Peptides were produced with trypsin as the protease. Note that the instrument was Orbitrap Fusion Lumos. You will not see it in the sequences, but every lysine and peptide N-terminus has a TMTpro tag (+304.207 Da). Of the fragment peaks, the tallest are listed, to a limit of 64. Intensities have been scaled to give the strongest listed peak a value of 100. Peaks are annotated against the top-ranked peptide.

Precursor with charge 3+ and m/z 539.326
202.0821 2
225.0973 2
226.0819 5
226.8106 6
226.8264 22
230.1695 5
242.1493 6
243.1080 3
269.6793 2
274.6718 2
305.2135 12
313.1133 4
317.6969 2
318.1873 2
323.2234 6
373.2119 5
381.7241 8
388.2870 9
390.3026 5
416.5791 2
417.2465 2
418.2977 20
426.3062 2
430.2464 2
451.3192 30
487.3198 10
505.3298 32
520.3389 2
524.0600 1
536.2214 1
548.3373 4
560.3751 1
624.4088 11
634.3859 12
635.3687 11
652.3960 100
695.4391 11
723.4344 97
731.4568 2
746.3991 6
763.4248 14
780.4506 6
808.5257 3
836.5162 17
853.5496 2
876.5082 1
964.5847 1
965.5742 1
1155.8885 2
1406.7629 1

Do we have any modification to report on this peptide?
No reportable modification.

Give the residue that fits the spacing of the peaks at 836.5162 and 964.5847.
The gap comes to 128.0685. The residue that fits is glutamine (Q), residue mass 128.0586.

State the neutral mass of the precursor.
(m/z − 1.00728) × 3 = 1614.956 Da.

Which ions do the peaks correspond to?
m/z 451.3192: y1 +K
m/z 269.6793: y2(2+) +S
m/z 780.4506: y4 +QN
m/z 418.2977: b1 +L
m/z 505.3298: b2 +S
m/z 652.3960: b3 +F
m/z 723.4344: b4 +A
m/z 836.5162: b5 +L
m/z 964.5847: b6 +Q
m/z 520.3389: y2-H2O
m/z 635.3687: y3-NH3
m/z 317.6969: y3-H2O(2+)
m/z 318.1873: y3-NH3(2+)
m/z 763.4248: y4-NH3
m/z 381.7241: y4-H2O(2+)
m/z 876.5082: y5-NH3
m/z 487.3198: b2-H2O
m/z 634.3859: b3-H2O
m/z 390.3026: a1
m/z 624.4088: a3
m/z 695.4391: a4
m/z 808.5257: a5
m/z 202.0821: NS internal
m/z 242.1493: LQ internal
m/z 243.1080: QN internal
m/z 305.2135: cleaved tag

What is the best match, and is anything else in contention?
LSFALQNSK [confident]